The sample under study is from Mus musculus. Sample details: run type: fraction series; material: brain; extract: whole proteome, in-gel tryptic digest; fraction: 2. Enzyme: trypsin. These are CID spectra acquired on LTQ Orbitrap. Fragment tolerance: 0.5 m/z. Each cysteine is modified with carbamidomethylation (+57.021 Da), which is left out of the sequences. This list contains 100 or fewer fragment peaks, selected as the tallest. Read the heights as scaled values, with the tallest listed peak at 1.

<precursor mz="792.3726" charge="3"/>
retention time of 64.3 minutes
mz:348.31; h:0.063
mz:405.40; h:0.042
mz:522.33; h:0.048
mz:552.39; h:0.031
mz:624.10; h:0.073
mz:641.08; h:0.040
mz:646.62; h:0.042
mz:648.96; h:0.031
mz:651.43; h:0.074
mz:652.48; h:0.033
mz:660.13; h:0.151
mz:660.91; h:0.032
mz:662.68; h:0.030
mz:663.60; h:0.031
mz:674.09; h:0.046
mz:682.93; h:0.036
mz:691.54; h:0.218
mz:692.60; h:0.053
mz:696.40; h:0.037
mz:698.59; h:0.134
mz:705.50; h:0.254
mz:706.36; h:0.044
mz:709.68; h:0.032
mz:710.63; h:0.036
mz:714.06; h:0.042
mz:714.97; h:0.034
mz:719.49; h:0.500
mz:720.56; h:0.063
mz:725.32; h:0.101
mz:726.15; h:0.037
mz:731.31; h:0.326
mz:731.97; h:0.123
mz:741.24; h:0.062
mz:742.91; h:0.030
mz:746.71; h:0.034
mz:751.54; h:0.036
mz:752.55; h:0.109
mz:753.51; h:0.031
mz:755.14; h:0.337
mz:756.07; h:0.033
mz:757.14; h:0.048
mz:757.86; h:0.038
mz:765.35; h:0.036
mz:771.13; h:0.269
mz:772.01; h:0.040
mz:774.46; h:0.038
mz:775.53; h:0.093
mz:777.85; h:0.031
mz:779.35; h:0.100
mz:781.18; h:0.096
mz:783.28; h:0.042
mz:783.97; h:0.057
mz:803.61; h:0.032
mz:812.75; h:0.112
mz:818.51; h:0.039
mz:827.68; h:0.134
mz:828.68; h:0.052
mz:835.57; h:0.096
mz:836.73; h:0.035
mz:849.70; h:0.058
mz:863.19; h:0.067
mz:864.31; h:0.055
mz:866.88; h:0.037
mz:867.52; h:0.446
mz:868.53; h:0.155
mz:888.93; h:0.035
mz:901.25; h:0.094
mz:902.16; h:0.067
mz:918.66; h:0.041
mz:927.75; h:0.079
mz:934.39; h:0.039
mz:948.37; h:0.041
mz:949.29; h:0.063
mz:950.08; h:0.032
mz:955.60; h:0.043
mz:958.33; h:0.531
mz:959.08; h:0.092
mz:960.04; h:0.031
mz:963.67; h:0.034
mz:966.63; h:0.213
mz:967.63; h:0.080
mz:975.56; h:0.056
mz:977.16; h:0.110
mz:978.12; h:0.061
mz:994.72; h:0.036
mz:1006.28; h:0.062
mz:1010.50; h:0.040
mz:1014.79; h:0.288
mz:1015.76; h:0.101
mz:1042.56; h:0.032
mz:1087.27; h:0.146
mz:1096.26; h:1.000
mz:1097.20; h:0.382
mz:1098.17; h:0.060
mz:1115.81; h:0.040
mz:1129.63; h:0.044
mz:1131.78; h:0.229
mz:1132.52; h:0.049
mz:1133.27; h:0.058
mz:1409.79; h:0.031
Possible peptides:
#1 IAYINFLNHCYVDTEVEM[Oxidation]K - confident
Modifications: oxidation on M18 | Molecular formula: C106H159N25O33S2 | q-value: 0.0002 | Neutral mass: 2374.096 Da | Order taken from the database: H9-C10, E17-K19
Peak labels:
  348.31 b3
  522.33 y4
  651.43 y5
  652.48 y5 13C
  705.50 b11++ or b6-NH3
  714.06 y11++
  731.31 y17+++
  752.55 y6
  753.51 y6 13C
  755.14 b12++ or y18+++
  771.13 y12++
  812.75 b13++
  827.68 y13++
  835.57 b7
  836.73 b7 13C
  863.19 b14++
  867.52 y7
  868.53 y7 13C
  901.25 y14++
  958.33 y15++
  966.63 y8
  967.63 y8 13C
  977.16 b16++
  1014.79 y16++
  1087.27 y17-H2O++
  1096.26 y17++
  1129.63 y9
  1131.78 y18++
  1409.79 b11